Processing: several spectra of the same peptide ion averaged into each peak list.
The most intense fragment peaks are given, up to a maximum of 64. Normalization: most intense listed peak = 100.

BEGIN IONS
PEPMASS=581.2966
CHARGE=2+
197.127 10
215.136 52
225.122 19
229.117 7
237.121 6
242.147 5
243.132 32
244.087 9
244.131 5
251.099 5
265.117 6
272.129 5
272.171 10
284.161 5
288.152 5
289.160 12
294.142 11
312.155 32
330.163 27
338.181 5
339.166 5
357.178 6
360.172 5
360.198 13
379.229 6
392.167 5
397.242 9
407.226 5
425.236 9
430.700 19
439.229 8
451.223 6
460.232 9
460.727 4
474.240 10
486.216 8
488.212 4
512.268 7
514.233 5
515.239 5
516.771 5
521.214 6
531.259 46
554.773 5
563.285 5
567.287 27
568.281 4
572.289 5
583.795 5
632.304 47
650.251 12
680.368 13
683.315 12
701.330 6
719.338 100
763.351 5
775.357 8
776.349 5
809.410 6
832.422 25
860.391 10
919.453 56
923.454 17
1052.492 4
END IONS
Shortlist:
#1 ELSLSTGNAGGR	near certain, 99%
Monoisotopic mass: 1160.5786 Da | Explained intensity: 64% | Backbone bonds with an ion: 9 of 11 | Order not shown by the fragments: G10-R12
Labelled peaks: 719.338 is y8; 919.453 is y10; 215.136 is a2; 632.304 is y7; 531.259 is y6; 312.155 is b3-H2O; 243.132 is b2; 330.163 is b3; 832.422 is y9; 225.122 is b2-H2O; 360.198 is y4; 289.160 is y3; 474.240 is y5; 425.236 is b4-H2O; 460.232 is y10^2; 512.268 is b5-H2O; 701.330 is y8-H2O; 451.223 is y10-H2O^2; 514.233 is y6-NH3; 360.172 is y8^2; 288.152 is int SLS; 572.289 is precursor-H2O^2; 244.131 is b2 iso1; 516.771 is y11^2; 272.129 is y3-NH3; 460.727 is y10^2 iso1

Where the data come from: Sampled organism(s): Zea mays. These are CID spectra.